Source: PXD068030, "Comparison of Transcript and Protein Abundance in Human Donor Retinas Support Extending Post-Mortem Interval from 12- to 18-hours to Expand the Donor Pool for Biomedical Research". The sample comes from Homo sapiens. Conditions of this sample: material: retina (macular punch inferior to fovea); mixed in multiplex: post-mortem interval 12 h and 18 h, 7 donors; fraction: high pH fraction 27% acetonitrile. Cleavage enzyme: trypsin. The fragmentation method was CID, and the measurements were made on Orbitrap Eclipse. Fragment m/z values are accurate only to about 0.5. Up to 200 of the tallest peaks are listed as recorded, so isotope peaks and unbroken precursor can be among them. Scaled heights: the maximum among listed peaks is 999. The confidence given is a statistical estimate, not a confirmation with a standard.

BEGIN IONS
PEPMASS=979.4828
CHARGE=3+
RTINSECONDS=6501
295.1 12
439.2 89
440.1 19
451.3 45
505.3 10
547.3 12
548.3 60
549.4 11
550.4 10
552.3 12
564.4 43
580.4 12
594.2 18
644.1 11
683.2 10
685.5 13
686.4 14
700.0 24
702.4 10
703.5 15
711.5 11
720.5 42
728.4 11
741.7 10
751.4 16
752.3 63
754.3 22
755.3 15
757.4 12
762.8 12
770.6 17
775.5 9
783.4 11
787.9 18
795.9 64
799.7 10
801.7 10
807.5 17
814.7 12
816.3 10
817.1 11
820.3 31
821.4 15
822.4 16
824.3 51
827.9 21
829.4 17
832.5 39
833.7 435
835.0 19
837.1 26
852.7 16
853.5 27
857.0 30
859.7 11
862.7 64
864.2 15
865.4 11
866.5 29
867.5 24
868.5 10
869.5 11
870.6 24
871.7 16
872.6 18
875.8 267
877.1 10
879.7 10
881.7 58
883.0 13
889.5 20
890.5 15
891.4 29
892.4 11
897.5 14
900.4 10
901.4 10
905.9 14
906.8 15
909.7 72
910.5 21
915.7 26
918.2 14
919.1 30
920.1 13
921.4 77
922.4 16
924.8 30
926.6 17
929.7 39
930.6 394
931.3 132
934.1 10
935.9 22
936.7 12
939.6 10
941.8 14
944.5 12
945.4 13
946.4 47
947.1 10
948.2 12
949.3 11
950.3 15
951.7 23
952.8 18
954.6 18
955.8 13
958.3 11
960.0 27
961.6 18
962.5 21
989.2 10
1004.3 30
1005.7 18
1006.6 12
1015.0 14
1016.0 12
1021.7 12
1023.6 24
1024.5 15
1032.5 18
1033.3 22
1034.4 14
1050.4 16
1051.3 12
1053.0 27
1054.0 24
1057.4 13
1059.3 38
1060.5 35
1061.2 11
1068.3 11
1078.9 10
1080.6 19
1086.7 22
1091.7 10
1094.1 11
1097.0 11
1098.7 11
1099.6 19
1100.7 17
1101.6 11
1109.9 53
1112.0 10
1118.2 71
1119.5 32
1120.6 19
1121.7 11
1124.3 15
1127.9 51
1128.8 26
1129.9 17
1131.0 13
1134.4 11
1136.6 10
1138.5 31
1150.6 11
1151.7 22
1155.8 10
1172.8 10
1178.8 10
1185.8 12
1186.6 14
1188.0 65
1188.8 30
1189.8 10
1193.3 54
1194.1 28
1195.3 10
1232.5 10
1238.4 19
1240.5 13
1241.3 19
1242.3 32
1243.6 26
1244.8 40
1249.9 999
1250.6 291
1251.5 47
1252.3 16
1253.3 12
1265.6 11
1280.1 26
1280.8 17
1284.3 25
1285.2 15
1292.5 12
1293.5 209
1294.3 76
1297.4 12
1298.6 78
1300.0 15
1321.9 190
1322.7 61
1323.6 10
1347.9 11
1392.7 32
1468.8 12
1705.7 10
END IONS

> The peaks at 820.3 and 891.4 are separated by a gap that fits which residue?
Difference 71.1, in line with alanine (A) (residue mass 71.0).

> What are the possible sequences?
[TMTpro]-GVEIEGPLSTETNWDIAHMISGFE, 99%

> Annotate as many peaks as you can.
b20++ 1249.9, b20+++ 833.7, b23+++ 930.6, y15++ 875.8, b21++ 1293.5, b22++ 1321.9, y4 439.2, b19++ 1193.3, b5 832.5, y10 1119.5, y7 820.3, y8 891.4, y19++ 1053.0, b16++ 1023.6, b6 889.5, y10 iso1 1120.6, y4 iso1 440.1, y7 iso1 821.4, y8 iso1 892.4

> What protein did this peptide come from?
Proteasome subunit beta type-4 (PSMB4, P28070), residues 241 to 264.

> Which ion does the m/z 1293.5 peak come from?
At m/z 1293.5: b21++, corresponding to the first 21 residues (GVEIEGPLSTETNWDIAHMIS), charge 2+.

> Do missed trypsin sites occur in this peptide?
Missed sites: 0.

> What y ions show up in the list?
y4, y7, y8, y10, y15 and y19.